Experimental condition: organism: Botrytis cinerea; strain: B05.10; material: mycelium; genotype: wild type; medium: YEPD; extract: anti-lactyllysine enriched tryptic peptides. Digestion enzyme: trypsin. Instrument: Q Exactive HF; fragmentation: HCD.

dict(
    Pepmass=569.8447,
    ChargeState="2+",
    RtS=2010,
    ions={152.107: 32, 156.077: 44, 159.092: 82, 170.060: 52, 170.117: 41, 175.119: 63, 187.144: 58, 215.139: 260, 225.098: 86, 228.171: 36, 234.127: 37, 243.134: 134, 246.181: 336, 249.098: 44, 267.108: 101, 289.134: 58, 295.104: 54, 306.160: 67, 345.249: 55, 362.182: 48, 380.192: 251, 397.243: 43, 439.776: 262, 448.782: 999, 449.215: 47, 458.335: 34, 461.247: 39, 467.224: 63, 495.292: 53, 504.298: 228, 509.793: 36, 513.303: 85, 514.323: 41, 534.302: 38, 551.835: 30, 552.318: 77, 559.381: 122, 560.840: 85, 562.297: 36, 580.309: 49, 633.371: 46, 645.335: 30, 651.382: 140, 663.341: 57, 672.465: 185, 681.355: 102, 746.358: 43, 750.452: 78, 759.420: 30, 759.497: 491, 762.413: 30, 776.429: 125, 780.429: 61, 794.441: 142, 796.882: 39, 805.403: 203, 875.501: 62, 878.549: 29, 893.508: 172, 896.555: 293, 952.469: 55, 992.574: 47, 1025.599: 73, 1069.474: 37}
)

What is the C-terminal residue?
Lysine, written K.

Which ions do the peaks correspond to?
246.181: y(2) | 345.249: y(3) | 458.335: y(4) | 559.381: y(5) | 672.465: y(6) | 759.497: y(7) | 896.555: y(8) | 448.782: y(8)++ | 1025.599: y(9) | 513.303: y(9)++ | 243.134: b(2) | 380.192: b(3) | 467.224: b(4) | 580.309: b(5) | 681.355: b(6) | 794.441: b(7) | 893.508: b(8) | 992.574: b(9) | 228.171: y(2)-H2O | 878.549: y(8)-H2O | 439.776: y(8)-H2O++ | 504.298: y(9)-H2O++ | 362.182: b(3)-H2O | 449.215: b(4)-H2O | 562.297: b(5)-H2O | 663.341: b(6)-H2O | 776.429: b(7)-H2O | 875.501: b(8)-H2O | 215.139: a(2) | 552.318: a(5) | 560.840: parent-H2O++ | 225.098: internal HS | 249.098: internal EH-H2O | 267.108: internal EH

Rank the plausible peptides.
IEHSITLVVK
Probability correct: 99%

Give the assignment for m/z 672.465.
That peak, m/z 672.465, is y(6): the last 6 residues (ITLVVK), charge 1+.